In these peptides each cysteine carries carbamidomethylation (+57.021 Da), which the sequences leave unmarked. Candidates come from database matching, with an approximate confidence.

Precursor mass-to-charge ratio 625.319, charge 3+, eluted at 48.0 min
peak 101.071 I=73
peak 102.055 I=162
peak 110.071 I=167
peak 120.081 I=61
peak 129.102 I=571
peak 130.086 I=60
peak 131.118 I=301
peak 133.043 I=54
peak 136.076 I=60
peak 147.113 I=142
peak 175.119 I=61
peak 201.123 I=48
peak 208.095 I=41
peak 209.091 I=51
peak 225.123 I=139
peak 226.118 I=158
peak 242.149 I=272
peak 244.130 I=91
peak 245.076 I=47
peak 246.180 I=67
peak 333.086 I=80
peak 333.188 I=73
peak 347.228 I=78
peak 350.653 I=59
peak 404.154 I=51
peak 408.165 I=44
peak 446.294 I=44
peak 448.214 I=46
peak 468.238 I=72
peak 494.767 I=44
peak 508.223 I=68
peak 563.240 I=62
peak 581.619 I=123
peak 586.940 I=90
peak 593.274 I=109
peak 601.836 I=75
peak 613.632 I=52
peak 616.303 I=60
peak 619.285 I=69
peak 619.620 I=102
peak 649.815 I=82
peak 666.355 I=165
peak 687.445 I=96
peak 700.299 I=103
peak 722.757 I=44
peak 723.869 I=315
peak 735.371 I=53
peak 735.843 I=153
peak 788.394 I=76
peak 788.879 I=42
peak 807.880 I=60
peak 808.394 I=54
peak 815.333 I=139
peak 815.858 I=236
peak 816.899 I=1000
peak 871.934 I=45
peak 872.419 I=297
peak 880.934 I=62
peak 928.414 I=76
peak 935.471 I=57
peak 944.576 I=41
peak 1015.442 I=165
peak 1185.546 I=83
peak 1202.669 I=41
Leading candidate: LQGEN[+0.9840]EEEEKGAIVTVK [secure, 99%]
PTMs: deamidation on N5
Elemental formula: C79H132N20O32
Calculated mass: 1872.9317 Da
Matched intensity: 53%
Cleavages seen: 12 of 16
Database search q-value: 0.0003
Assigned peaks: 147.113 -> y(1), 246.180 -> y(2), 347.228 -> y(3), 446.294 -> y(4), 687.445 -> y(7), 944.576 -> y(9), 1202.669 -> y(11), 601.836 -> y(11)^2, 666.355 -> y(12)^2, 723.869 -> y(13)^2, 788.394 -> y(14)^2, 816.899 -> y(15)^2, 880.934 -> y(16)^2, 242.149 -> b(2), 129.102 -> y(1)-H2O, 130.086 -> y(1)-NH3, 808.394 -> y(15)-NH3^2, 871.934 -> y(16)-H2O^2, 872.419 -> y(16)-NH3^2, 225.123 -> b(2)-NH3, 201.123 -> internal VT, 245.076 -> internal EN[+0.9840], 101.071 -> Imm-Q, 102.055 -> Imm-E

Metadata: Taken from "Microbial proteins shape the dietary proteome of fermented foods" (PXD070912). Sample conditions: material: tempeh; extract: SDS lysate, S-Trap tryptic peptides. The proteins were cleaved with trypsin. Mass spectrometer: Orbitrap Exploris 480. Fragmentation method: HCD.